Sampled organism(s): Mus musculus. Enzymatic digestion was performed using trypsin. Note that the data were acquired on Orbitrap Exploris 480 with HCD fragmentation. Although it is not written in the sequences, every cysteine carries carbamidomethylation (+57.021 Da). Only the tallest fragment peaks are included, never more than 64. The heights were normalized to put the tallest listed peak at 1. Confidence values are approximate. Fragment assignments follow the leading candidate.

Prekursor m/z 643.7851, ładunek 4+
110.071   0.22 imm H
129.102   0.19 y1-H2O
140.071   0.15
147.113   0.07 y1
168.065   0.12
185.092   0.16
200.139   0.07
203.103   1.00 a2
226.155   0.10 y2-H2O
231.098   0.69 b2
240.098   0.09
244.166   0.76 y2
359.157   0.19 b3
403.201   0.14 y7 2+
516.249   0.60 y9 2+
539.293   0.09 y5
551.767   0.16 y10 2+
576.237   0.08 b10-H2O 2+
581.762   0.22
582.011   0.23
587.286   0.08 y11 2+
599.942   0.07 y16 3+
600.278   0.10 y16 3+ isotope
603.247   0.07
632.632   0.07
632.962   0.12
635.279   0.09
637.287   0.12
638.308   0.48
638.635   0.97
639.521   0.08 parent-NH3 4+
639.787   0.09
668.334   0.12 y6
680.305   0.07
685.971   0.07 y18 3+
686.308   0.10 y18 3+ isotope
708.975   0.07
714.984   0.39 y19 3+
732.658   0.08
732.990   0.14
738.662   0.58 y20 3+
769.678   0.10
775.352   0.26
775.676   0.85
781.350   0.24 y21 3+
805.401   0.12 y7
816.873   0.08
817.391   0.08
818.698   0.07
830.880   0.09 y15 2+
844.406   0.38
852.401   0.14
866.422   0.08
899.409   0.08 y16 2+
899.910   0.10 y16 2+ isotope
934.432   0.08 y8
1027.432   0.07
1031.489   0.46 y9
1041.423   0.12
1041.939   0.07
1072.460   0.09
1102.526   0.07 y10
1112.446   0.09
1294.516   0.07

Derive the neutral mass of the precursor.
Multiplying (m/z − 1.00728) by 4 gives a neutral mass of 2571.111 Da.

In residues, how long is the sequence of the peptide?
A total of 23 residues.

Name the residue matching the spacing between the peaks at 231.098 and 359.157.
The match is glutamine (Q): gap 128.059, residue mass 128.059.

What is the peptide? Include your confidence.
TEQASEEHEQETAAPEHEGTHPK [99%]

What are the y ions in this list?
y1, y2, y5, y6, y7, y8, y9, y10, y11, y15, y16, y18, y19, y20 and y21.

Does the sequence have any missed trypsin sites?
There are none.

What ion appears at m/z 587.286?
At m/z 587.286 the ion is y11 2+, which denotes the last 11 residues (AAPEHEGTHPK), charge 2+.